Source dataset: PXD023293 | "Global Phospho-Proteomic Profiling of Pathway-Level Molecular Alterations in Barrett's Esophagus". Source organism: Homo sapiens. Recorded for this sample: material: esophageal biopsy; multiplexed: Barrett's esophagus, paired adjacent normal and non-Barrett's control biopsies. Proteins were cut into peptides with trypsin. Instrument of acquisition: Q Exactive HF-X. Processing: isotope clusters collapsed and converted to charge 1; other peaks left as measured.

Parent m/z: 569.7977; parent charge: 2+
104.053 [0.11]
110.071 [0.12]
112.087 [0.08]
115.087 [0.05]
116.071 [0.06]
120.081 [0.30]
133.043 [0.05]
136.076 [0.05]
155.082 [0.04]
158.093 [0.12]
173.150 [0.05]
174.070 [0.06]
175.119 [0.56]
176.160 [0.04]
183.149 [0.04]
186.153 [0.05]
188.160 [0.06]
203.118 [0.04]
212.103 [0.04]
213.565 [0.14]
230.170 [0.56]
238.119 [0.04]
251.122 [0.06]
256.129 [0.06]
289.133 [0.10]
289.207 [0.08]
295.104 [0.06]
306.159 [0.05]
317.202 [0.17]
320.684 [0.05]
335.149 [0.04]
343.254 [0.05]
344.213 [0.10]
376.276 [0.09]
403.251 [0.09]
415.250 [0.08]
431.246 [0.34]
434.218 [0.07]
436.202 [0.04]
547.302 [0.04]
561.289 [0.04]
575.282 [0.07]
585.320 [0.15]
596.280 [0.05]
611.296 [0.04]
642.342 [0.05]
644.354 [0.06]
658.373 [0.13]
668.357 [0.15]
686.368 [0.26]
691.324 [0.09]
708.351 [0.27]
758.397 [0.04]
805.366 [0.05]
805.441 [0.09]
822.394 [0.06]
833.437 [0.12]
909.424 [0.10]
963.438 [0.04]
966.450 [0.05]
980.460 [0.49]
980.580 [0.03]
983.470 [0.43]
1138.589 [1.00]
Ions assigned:
m/z 175.119: y(1)
m/z 306.159: y(2)
m/z 611.296: y(5)
m/z 708.351: y(6)
m/z 822.394: y(7)
m/z 317.202: b(1)
m/z 431.246: b(2)
m/z 585.320: b(4)
m/z 686.368: b(5)
m/z 833.437: b(6)
m/z 158.093: y(1)-17
m/z 289.133: y(2)-17
m/z 436.202: y(3)-17
m/z 691.324: y(6)-17
m/z 805.366: y(7)-17
m/z 668.357: b(5)-18
m/z 289.207: a(1)
m/z 403.251: a(2)
m/z 658.373: a(5)
m/z 805.441: a(6)
m/z 561.289: p-17^2+
m/z 1138.589: p
m/z 238.119: int. PGT-18
m/z 256.129: int. PGT
m/z 104.053: M immonium
m/z 112.087: R-17 immonium
m/z 120.081: F immonium
m/z 230.170: intact tag
Potential peptides: {"[TMT6plex]-SNPGTFMR": "high"}
Elemental formula: C46[13C]4H80N13[15N]O14S
Precursor error: +0.4 ppm
Share of listed intensity explained: 64%
Bonds covered: 7 of 7
Protein: A-kinase anchor protein 8 (AKAP8, O43823)
Position in protein: 199-206
Protein's organism: Homo sapiens
Precursor neutral mass: 1137.581 Da